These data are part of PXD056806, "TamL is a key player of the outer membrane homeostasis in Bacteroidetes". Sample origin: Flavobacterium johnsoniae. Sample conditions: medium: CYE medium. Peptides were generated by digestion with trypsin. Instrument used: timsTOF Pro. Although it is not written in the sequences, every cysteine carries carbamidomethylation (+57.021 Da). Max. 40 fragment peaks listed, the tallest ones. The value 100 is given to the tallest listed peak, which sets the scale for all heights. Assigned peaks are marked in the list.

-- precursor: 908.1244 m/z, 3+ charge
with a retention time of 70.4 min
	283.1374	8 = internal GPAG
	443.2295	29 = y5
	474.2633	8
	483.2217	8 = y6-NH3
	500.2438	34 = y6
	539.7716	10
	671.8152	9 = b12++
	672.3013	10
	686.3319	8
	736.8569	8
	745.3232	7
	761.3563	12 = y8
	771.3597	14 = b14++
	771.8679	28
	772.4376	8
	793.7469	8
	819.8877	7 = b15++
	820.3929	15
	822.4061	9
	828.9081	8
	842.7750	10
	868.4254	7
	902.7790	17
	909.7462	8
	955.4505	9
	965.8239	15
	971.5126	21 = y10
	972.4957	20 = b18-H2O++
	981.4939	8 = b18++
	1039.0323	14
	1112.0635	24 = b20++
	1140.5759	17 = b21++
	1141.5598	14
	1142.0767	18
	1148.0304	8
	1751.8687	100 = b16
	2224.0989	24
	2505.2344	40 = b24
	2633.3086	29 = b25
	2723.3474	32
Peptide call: FEAAHGEIKETEQAPIPLNFGPAGQA - high
Precursor mass error: +4.2 ppm
Bond coverage: 9 of 25
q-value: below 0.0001
Precursor neutral mass: 2721.351 Da
Residues the ladder does not order: F1-E12, Q13-A14, P17-L18, N19-F20, P22-G24